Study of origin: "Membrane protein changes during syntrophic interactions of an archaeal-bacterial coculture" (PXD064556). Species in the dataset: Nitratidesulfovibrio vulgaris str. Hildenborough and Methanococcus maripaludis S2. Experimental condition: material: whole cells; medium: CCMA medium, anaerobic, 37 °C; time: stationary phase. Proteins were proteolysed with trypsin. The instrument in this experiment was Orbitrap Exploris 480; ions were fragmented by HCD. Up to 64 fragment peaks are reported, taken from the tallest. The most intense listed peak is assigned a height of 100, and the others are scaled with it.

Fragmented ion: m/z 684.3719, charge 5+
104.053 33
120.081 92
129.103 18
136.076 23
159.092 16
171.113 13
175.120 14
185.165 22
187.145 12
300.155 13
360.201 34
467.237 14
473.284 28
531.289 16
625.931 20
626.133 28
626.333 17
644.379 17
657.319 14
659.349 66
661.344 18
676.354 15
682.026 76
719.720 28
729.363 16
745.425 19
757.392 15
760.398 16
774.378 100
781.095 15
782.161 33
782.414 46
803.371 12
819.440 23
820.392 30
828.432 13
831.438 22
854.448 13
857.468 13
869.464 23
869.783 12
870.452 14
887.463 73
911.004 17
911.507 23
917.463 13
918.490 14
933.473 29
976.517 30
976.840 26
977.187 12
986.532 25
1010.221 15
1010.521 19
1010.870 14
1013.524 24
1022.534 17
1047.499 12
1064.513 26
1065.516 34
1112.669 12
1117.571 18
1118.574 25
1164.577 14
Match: EAVEHIVALDAILPIVNKGNPVDNLTIDQLR and a calcium ion in place of two protons (+37.947 Da), position not fixed by the fragments
Posterior probability: 40%
Competing matches: something else, probability 60%
Explained peaks: y1+ at 175.120, b3+ at 300.155, y4+ at 531.289, y5+ at 644.379, y18+++ at 682.026, y19+++ at 719.720, y6+ at 745.425, b7-H2O+ at 760.398, y21+++ at 781.095, y22+++ at 819.440, b8-H2O+ at 831.438, y16++ at 917.463, y18-H2O++ at 1013.524, y18++ at 1022.534